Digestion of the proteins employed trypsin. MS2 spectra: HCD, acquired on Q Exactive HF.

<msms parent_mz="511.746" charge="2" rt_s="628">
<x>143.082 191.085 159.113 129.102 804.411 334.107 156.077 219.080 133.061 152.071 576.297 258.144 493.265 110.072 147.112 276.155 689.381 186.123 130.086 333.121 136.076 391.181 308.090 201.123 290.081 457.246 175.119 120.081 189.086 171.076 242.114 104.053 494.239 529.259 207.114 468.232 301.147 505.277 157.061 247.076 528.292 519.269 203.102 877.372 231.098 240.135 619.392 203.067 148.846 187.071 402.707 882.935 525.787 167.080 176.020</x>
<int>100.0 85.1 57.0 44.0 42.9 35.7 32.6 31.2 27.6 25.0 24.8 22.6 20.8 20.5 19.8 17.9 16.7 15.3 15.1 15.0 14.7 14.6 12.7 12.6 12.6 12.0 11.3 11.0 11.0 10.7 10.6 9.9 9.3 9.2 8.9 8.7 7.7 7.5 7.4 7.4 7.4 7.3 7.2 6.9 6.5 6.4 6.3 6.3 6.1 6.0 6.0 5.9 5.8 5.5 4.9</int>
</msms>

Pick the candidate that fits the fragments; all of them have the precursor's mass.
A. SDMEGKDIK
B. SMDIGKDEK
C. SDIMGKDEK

Candidate B. Match counts for b and y ions: 5 for A, 11 for B and 7 for C.

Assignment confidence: 99%
Interpreted peaks: y1 at 147.112, y2 at 276.155, y3 at 391.181, y4 at 519.269, y5 at 576.297, y6 at 689.381, y7 at 804.411, y7++ at 402.707, y8++ at 468.232, b2 at 219.080, b3 at 334.107, y1-H2O at 129.102, y1-NH3 at 130.086, y2-H2O at 258.144, a2 at 191.085, int(GKD) at 301.147, imm M at 104.053